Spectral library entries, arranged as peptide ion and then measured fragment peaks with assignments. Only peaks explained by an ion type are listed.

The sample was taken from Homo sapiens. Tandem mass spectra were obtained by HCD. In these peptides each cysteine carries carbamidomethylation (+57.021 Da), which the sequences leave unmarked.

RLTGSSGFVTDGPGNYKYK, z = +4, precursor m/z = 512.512
112.087 | 5 immonium R-NH3 / 120.081 | 100 immonium F / 127.087 | 6 b2-NH3++ / 129.102 | 33 y1-H2O / 130.086 | 13 y1-NH3 / 136.076 | 29 immonium Y /
147.113 | 15 y1 / 173.128 | 8 int VT-CO / 201.123 | 7 int VT / 217.081 | 8 int TD / 310.175 | 9 y2 / 428.263 | 6 b4 /
435.229 | 14 y7++ / 463.739 | 25 y8++ / 497.286 | 6 b5-H2O / 515.293 | 5 b5 / 521.256 | 7 y9++ / 562.770 | 5 y10-H2O++ /
563.274 | 6 y10-H2O++ iso1 / 571.775 | 13 y10++ / 584.314 | 5 b6-H2O / 621.312 | 5 y11++ / 631.349 | 7 a7 / 659.347 | 34 b7 /
772.402 | 8 y6 / 778.419 | 15 a8 / 806.414 | 22 b8 / 869.449 | 6 y7 / 926.471 | 11 y8 / 1041.489 | 5 y9
How sure: very high

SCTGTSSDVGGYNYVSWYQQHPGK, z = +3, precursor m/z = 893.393
110.072 | 5 immonium H / 129.102 | 11 y1-H2O / 131.081 | 10 int TG-CO / 136.076 | 53 immonium Y / 147.113 | 10 y1 / 159.077 | 4 int TG /
159.092 | 18 immonium W / 204.135 | 4 y2 / 220.075 | 19 a2 / 235.119 | 6 int HP / 242.114 | 4 int TGT-H2O / 248.070 | 53 b2 /
260.125 | 10 int TGT / 278.114 | 16 int YN / 301.187 | 76 y3 / 349.118 | 5 b3 / 392.156 | 10 int GGYN / 420.236 | 10 y4-H2O /
438.245 | 21 y4 / 557.248 | 5 int YQQH / 565.773 | 5 y9++ / 566.306 | 9 y5 / 677.335 | 5 y6-NH3 / 694.364 | 20 y6 /
857.427 | 39 y7 / 941.948 | 4 y16++ / 942.450 | 5 y16++ iso1 / 999.460 | 5 y17++ / 1043.502 | 32 y8 / 1086.489 | 6 y19++ /
1086.996 | 12 y19++ iso1 / 1130.540 | 100 y9 / 1207.542 | 4 y22-NH3++ / 1229.612 | 38 y10 / 1392.676 | 17 y11 / 1506.706 | 16 y12 /
1783.820 | 17 y15
How sure: very high

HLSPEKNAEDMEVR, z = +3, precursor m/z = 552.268
110.071 | 100 immonium H / 157.097 | 8 int SP-CO / 158.092 | 9 y1-NH3 / 175.119 | 24 y1 / 185.092 | 7 int SP / 199.108 | 5 int PE-CO /
223.155 | 57 a2 / 227.103 | 11 int PE / 251.150 | 64 b2 / 274.187 | 35 y2 / 314.132 | 7 int SPE / 320.170 | 4 b3-H2O /
338.182 | 21 b3 / 355.197 | 7 int PEK / 394.706 | 6 b7-H2O++ / 395.199 | 13 b7-NH3++ / 403.230 | 4 y3 / 403.711 | 7 b7++ /
439.229 | 4 b8++ / 442.228 | 4 int SPEK / 534.270 | 22 y4 / 546.262 | 15 y9++ / 564.278 | 12 b5 / 649.297 | 28 y5 /
650.795 | 5 y11-NH3++ / 659.309 | 15 y11++ / 692.374 | 5 b6 / 694.312 | 5 y12-NH3++ / 702.825 | 18 y12++ / 760.331 | 5 y6-H2O /
778.339 | 28 y6 / 849.376 | 33 y7 / 946.394 | 4 y8-NH3 / 963.418 | 30 y8 / 1091.511 | 5 y9
How sure: very high

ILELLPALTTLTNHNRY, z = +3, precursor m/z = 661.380
110.071 | 12 immonium H / 136.075 | 54 immonium Y / 141.102 | 17 int PA-CO / 169.097 | 54 int PA / 197.129 | 4 int LT-H2O / 199.180 | 100 a2 /
215.139 | 29 int LT / 227.175 | 68 b2 / 243.133 | 54 int LE / 282.181 | 35 int LPA / 286.176 | 4 int ALT / 338.177 | 4 y2 /
356.217 | 70 b3 / 383.228 | 5 int PALT / 441.307 | 5 a4 / 452.225 | 12 y3 / 469.301 | 17 b4 / 560.283 | 5 y9++ /
589.285 | 13 y4 / 616.823 | 18 y10++ / 691.862 | 11 y12-H2O++ / 692.360 | 18 y12-NH3++ / 700.866 | 93 y12++ / 703.329 | 16 y5 /
757.410 | 15 y13++ / 804.375 | 27 y6 / 869.949 | 4 y15-NH3++ / 917.456 | 21 y7 / 1018.502 | 22 y8 / 1119.551 | 38 y9 /
1232.651 | 15 y10 / 1303.675 | 11 y11 / 1400.717 | 32 y12
How sure: high